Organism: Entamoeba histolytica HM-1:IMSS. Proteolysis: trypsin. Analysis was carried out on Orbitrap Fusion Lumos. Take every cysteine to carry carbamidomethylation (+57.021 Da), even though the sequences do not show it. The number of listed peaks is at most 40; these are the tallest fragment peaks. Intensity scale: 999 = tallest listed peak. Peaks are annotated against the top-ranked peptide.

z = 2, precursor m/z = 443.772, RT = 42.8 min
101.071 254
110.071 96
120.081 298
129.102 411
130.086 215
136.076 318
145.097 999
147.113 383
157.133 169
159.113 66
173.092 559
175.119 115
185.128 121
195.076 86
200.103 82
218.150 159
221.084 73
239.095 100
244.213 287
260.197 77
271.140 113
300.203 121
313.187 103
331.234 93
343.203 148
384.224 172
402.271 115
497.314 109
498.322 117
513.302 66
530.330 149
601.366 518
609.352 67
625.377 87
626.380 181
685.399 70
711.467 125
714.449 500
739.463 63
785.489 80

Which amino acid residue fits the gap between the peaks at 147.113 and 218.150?
The gap equals 71.037 and corresponds to alanine (A), which has a residue mass of 71.037.

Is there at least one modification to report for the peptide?
Modifications to report: none.

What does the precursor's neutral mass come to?
With 1.00728 as the proton mass, (m/z − 1.00728) × 2 = 885.529 Da.

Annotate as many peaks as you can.
y1 (147.113); y2 (218.150); y3 (331.234); y4 (402.271); y5 (530.330); y6 (601.366); y7 (714.449); y8 (785.489); b2 (173.092); y1-H2O (129.102); y1-NH3 (130.086); y5-NH3 (513.302); a2 (145.097); internal AL-CO (157.133); internal AL (185.128); internal AQ (200.103); internal AQA (271.140); internal LAQ (313.187); internal ALAQ (384.224); immonium Q (101.071)

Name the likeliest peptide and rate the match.
TALAQALAK
P(correct): 0.99

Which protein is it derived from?
RuvB-like helicase (EHI_040360, C4M2G5), residues 77 to 85.

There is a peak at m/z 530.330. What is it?
The peak at m/z 530.330 is assigned to y5, which represents the last 5 residues (QALAK), charge 1+.

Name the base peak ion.
Ion a2 is the peak at m/z 145.097: the first 2 residues (TA), charge 1+, minus CO.